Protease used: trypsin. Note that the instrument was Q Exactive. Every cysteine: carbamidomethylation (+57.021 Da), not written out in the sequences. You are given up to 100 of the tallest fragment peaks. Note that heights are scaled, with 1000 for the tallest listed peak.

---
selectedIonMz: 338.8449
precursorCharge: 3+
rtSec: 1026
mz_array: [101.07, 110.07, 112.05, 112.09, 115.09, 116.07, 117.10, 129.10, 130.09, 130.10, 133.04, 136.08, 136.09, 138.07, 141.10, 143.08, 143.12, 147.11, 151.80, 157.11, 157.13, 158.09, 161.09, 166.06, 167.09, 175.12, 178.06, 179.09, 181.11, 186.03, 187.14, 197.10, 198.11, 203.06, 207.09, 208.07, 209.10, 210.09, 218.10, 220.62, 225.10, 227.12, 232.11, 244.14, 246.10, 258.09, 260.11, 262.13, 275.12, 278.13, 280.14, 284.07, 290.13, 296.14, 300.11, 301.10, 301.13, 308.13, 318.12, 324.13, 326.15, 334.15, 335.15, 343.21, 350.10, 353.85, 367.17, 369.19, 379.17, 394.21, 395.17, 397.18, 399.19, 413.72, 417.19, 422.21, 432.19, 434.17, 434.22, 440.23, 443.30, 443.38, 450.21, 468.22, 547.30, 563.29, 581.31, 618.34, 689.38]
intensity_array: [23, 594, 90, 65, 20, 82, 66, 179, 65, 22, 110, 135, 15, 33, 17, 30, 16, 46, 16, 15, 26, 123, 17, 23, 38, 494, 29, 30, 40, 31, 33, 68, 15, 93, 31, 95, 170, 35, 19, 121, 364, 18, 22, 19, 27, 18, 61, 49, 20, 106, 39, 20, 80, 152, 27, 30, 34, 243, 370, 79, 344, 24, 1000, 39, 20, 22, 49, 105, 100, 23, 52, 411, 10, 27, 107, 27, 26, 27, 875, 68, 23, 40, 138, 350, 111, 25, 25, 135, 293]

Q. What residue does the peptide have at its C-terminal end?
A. Arginine (R).

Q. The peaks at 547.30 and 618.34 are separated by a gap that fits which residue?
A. The residue matching the gap of 71.04 is alanine (A), residue mass 71.04.

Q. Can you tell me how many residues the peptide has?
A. Length: 9 residues.

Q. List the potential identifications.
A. TSHAAIVCR (confidence 99%)

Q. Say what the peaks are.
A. imm H (110.07) | imm R-NH3 (112.09) | int(AA-CO) (115.09) | imm C(cam) (133.04) | int(AA) (143.08) | y1-H2O (157.11) | y1-NH3 (158.09) | a2 (161.09) | y1 (175.12) | int(HA-CO) (181.11) | int(SH-CO) (197.10) | int(SH-H2O) (207.09) | int(HA) (209.10) | int(SH) (225.10) | int(VC-CO) (232.11) | int(VC) (260.11) | int(SHA-H2O) (278.13) | int(HAA) (280.14) | int(SHA) (296.14) | b3-H2O (308.13) | y2-NH3 (318.12) | b3 (326.15) | y2 (335.15) | int(SHAA) (367.17) | a4 (369.19) | b4-H2O (379.17) | b4 (397.18) | y7(2+) (413.72) | y3-NH3 (417.19) | y3 (434.22) | a5 (440.23) | b5-H2O (450.21) | b5 (468.22) | y4 (547.30) | b6-H2O (563.29) | b6 (581.31) | y5 (618.34) | y6 (689.38)

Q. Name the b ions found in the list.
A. b3, b4, b5 and b6.